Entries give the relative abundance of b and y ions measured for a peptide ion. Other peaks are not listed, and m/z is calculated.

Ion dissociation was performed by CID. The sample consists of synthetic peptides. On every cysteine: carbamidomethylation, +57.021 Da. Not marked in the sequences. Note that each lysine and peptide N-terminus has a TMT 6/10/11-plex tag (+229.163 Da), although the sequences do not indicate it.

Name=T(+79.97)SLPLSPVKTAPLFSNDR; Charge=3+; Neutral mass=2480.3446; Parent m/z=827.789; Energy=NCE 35
m/z & RelativeIntensity & ion \\
376.190 & 300 & y6²⁺ \\
411.184 & 800 & b1 \\
491.221 & 200 & y4 \\
498.216 & 400 & b2 \\
611.300 & 1500 & b3 \\
638.289 & 400 & y5 \\
689.388 & 1300 & y10²⁺ \\
708.353 & 100 & b4 \\
731.428 & 900 & b9²⁺ \\
738.922 & 200 & y11²⁺ \\
751.373 & 300 & y6 \\
781.952 & 400 & b10²⁺ \\
787.449 & 4299 & y12²⁺ \\
817.470 & 600 & b11²⁺ \\
830.965 & 500 & y13²⁺ \\
848.426 & 2200 & y7 \\
887.507 & 300 & y14²⁺ \\
908.469 & 200 & b6 \\
919.463 & 700 & y8 \\
922.539 & 300 & b13²⁺ \\
936.033 & 10000 & y15²⁺ \\
992.575 & 1700 & y16²⁺ \\
996.073 & 500 & b14²⁺ \\
1005.522 & 100 & b7 \\
1020.511 & 1100 & y9 \\
1036.091 & 5898 & y17²⁺ \\
1039.589 & 200 & b15²⁺ \\
1096.610 & 800 & b16²⁺ \\
1104.590 & 3799 & b8 \\
1154.124 & 1100 & b17²⁺ \\
1377.769 & 200 & y10 \\
1573.890 & 200 & y12 \\
//

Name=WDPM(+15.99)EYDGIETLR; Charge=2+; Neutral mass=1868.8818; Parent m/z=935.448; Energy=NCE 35
m/z & RelativeIntensity & ion \\
389.251 & 200 & y3 \\
416.250 & 400 & b1 \\
531.276 & 5400 & b2 \\
688.399 & 3701 & y6 \\
775.365 & 100 & b4 \\
803.426 & 200 & y7 \\
904.407 & 10000 & b5 \\
966.489 & 400 & y8 \\
1067.471 & 100 & b6 \\
1095.532 & 100 & y9 \\
1182.497 & 1500 & b7 \\
1339.620 & 2500 & y11 \\
1352.603 & 100 & b9 \\
1454.647 & 300 & y12 \\
1481.646 & 100 & b10 \\
//

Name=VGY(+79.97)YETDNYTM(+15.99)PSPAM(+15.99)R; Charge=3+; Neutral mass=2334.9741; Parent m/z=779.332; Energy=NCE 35
m/z & RelativeIntensity & ion \\
322.154 & 206 & y2 \\
329.239 & 206 & b1 \\
337.668 & 825 & y6²⁺ \\
386.260 & 206 & b2 \\
393.191 & 206 & y3 \\
411.186 & 515 & y7²⁺ \\
461.710 & 825 & y8²⁺ \\
490.244 & 2267 & y4 \\
543.241 & 618 & y9²⁺ \\
577.276 & 618 & y5 \\
600.263 & 309 & y10²⁺ \\
629.290 & 309 & b3 \\
674.329 & 10000 & y6 \\
708.300 & 3196 & y12²⁺ \\
772.821 & 412 & y13²⁺ \\
792.353 & 515 & b4 \\
821.364 & 1856 & y7 \\
854.353 & 103 & y14²⁺ \\
921.396 & 1030 & b5 \\
922.412 & 1753 & y8 \\
975.868 & 412 & y15²⁺ \\
1004.379 & 515 & y16²⁺ \\
1022.443 & 722 & b6 \\
1085.475 & 309 & y9 \\
1137.470 & 928 & b7 \\
1199.518 & 412 & y10 \\
1251.513 & 722 & b8 \\
1414.577 & 1649 & b9 \\
1415.593 & 1030 & y12 \\
1515.624 & 206 & b10 \\
1662.660 & 309 & b11 \\
//

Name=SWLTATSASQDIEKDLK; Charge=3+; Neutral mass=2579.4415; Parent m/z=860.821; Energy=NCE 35
m/z & RelativeIntensity & ion \\
317.202 & 619 & b1 \\
376.276 & 1753 & y1 \\
481.326 & 1753 & y4²⁺ \\
489.360 & 4536 & y2 \\
503.282 & 1031 & b2 \\
545.847 & 619 & y5²⁺ \\
602.389 & 7114 & y6²⁺ \\
604.387 & 825 & y3 \\
616.366 & 1855 & b3 \\
659.903 & 515 & y7²⁺ \\
717.413 & 1547 & b4 \\
723.932 & 412 & y8²⁺ \\
767.448 & 1237 & y9²⁺ \\
788.450 & 1547 & b5 \\
802.967 & 1753 & y10²⁺ \\
846.483 & 3813 & y11²⁺ \\
889.498 & 1134 & b6 \\
897.006 & 2371 & y12²⁺ \\
932.525 & 2166 & y13²⁺ \\
961.645 & 721 & y4 \\
976.530 & 825 & b7 \\
983.049 & 3918 & y14²⁺ \\
989.038 & 1547 & b14²⁺ \\
1039.591 & 2371 & y15²⁺ \\
1046.552 & 10000 & b15²⁺ \\
1047.567 & 1649 & b8 \\
1090.687 & 721 & y5 \\
1103.094 & 1855 & b16²⁺ \\
1132.631 & 1031 & y16²⁺ \\
1134.599 & 721 & b9 \\
1203.771 & 2062 & y6 \\
1262.658 & 309 & b10 \\
1318.798 & 412 & y7 \\
1377.685 & 2371 & b11 \\
1446.857 & 103 & y8 \\
1490.769 & 412 & b12 \\
1533.889 & 206 & y9 \\
1604.926 & 103 & y10 \\
1619.811 & 515 & b13 \\
//

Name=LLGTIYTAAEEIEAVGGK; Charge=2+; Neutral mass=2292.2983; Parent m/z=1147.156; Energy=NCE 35
m/z & RelativeIntensity & ion \\
343.254 & 1311 & b1 \\
376.276 & 3115 & y1 \\
433.297 & 1476 & y2 \\
456.338 & 3606 & b2 \\
490.319 & 8525 & y3 \\
513.360 & 1147 & b3 \\
589.387 & 3770 & y4 \\
614.407 & 3606 & b4 \\
616.340 & 328 & y10²⁺ \\
660.424 & 6230 & y5 \\
727.492 & 4753 & b5 \\
783.914 & 492 & y13²⁺ \\
789.467 & 3606 & y6 \\
890.555 & 7705 & b6 \\
890.980 & 1639 & y15²⁺ \\
902.551 & 3279 & y7 \\
919.491 & 328 & y16²⁺ \\
991.603 & 4917 & b7 \\
1031.593 & 4263 & y8 \\
1062.640 & 4426 & b8 \\
1160.636 & 1147 & y9 \\
1231.673 & 7212 & y10 \\
1262.719 & 4590 & b10 \\
1302.710 & 8359 & y11 \\
1391.762 & 4263 & b11 \\
1403.758 & 4426 & y12 \\
1504.846 & 1803 & b12 \\
1566.821 & 10000 & y13 \\
1633.889 & 5244 & b13 \\
1679.905 & 2952 & y14 \\
1704.926 & 2458 & b14 \\
1780.953 & 984 & y15 \\
1803.994 & 3936 & b15 \\
1837.974 & 3442 & y16 \\
1861.016 & 820 & b16 \\
1918.037 & 984 & b17 \\
1951.059 & 1803 & y17 \\
//

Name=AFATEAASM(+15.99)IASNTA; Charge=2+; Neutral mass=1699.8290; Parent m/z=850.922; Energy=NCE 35
m/z & RelativeIntensity & ion \\
392.178 & 834 & y4 \\
448.276 & 834 & b2 \\
463.215 & 1667 & y5 \\
519.313 & 834 & b3 \\
576.299 & 1667 & y6 \\
620.361 & 4166 & b4 \\
723.334 & 1667 & y7 \\
749.403 & 5000 & b5 \\
810.366 & 10000 & y8 \\
820.440 & 7503 & b6 \\
881.403 & 1667 & y9 \\
891.477 & 9166 & b7 \\
952.440 & 1667 & y10 \\
978.509 & 3334 & b8 \\
1081.483 & 834 & y11 \\
1125.545 & 5000 & b9 \\
1238.629 & 7503 & b10 \\
1309.666 & 10000 & b11 \\
1396.698 & 5000 & b12 \\
//

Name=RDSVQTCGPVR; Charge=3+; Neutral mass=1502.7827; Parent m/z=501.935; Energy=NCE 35
m/z & RelativeIntensity & ion \\
175.119 & 3210 & y1 \\
193.639 & 617 & b1²⁺ \\
251.153 & 3579 & b2²⁺ \\
274.187 & 247 & y2 \\
294.669 & 1111 & b3²⁺ \\
344.203 & 741 & b4²⁺ \\
345.174 & 741 & y6²⁺ \\
371.240 & 988 & y3 \\
386.271 & 494 & b1 \\
408.232 & 2593 & b5²⁺ \\
409.203 & 617 & y7²⁺ \\
428.262 & 3210 & y4 \\
458.756 & 1605 & b6²⁺ \\
538.771 & 1729 & b7²⁺ \\
559.767 & 247 & y10²⁺ \\
567.282 & 6172 & b8²⁺ \\
588.330 & 2222 & b3 \\
615.809 & 3086 & b9²⁺ \\
665.343 & 10000 & b10²⁺ \\
687.399 & 988 & b4 \\
689.340 & 3210 & y6 \\
815.457 & 370 & b5 \\
817.398 & 741 & y7 \\
916.505 & 370 & b6 \\
1003.499 & 864 & y9 \\
//

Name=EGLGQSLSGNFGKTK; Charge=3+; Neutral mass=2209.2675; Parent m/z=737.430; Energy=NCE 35
m/z & RelativeIntensity & ion \\
359.213 & 2157 & b1 \\
376.276 & 1960 & y1 \\
416.234 & 1960 & b2 \\
417.794 & 784 & y3²⁺ \\
446.305 & 1569 & y4²⁺ \\
477.323 & 2354 & y2 \\
519.839 & 2942 & y5²⁺ \\
529.318 & 3137 & b3 \\
576.861 & 1569 & y6²⁺ \\
586.340 & 1569 & b4 \\
605.371 & 2549 & y7²⁺ \\
648.887 & 4314 & y8²⁺ \\
705.429 & 2744 & y9²⁺ \\
714.398 & 3333 & b5 \\
748.945 & 2744 & y10²⁺ \\
801.430 & 2354 & b6 \\
812.975 & 1372 & y11²⁺ \\
834.581 & 784 & y3 \\
841.486 & 7256 & y12²⁺ \\
867.483 & 3921 & b13²⁺ \\
891.603 & 3530 & y4 \\
898.028 & 1372 & y13²⁺ \\
914.514 & 2157 & b7 \\
918.007 & 2549 & b14²⁺ \\
926.538 & 10000 & y14²⁺ \\
1001.547 & 1372 & b8 \\
1038.671 & 980 & y5 \\
1058.568 & 588 & b9 \\
1152.714 & 392 & y6 \\
1172.611 & 1372 & b10 \\
1209.736 & 980 & y7 \\
1296.768 & 1569 & y8 \\
1319.679 & 588 & b11 \\
1376.701 & 196 & b12 \\
1409.852 & 392 & y9 \\
1496.884 & 392 & y10 \\
//

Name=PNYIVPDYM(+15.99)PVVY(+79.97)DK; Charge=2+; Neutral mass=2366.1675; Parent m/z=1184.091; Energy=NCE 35
m/z & RelativeIntensity & ion \\
376.276 & 1200 & y1 \\
441.266 & 400 & b2 \\
491.303 & 200 & y2 \\
604.329 & 1899 & b3 \\
717.413 & 4500 & b4 \\
734.332 & 800 & y3 \\
816.482 & 10000 & b5 \\
833.401 & 700 & y4 \\
913.534 & 200 & b6 \\
932.469 & 300 & y5 \\
1028.561 & 4600 & b7 \\
1029.522 & 4199 & y6 \\
1191.625 & 500 & b8 \\
1338.660 & 1400 & b9 \\
1339.621 & 3000 & y8 \\
1435.713 & 100 & b10 \\
1454.648 & 800 & y9 \\
1534.781 & 600 & b11 \\
1551.700 & 4600 & y10 \\
1633.850 & 500 & b12 \\
1650.769 & 900 & y11 \\
1763.853 & 200 & y12 \\
1991.906 & 700 & b14 \\
//